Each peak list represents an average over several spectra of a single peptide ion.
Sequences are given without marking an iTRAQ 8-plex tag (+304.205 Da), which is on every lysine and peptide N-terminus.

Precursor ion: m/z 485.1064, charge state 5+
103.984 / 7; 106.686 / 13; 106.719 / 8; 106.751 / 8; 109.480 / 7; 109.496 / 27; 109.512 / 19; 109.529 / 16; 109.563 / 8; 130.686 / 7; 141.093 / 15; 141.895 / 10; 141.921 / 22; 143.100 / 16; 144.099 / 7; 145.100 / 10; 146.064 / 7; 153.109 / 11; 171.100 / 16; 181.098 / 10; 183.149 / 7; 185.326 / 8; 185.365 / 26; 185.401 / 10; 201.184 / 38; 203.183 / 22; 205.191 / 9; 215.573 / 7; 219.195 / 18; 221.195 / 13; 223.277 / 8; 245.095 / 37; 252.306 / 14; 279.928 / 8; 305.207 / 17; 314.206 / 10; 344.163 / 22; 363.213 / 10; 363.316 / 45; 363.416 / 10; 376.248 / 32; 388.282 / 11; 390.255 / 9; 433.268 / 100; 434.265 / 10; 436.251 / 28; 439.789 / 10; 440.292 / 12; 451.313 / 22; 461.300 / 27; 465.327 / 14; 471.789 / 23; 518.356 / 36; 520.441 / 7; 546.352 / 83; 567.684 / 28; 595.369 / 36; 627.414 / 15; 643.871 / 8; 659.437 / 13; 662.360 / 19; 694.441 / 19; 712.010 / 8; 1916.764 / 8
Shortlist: {"AGLIPPKPM[Oxidation]VVVGSK": 0.99}
Calculated mass: 2420.4957 Da | Matched intensity: 35% | Bond coverage: 7 of 14 | Protein match: Small ribosomal subunit protein bS16cy (RPS16-1, O65686) | Stretches of unproven order: P5-V11, G13-S14
Explained peaks: 305.207 (intact tag); 344.163 (int PM[Oxidation]V); 376.248 (b1); 433.268 (b2); 434.265 (b2 isotope); 451.313 (y1); 518.356 (a3); 546.352 (b3); 595.369 (y3); 627.414 (int PPK); 659.437 (b4); 694.441 (y4)

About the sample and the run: The sample material stems from Arabidopsis thaliana. Peptides were fragmented with HCD.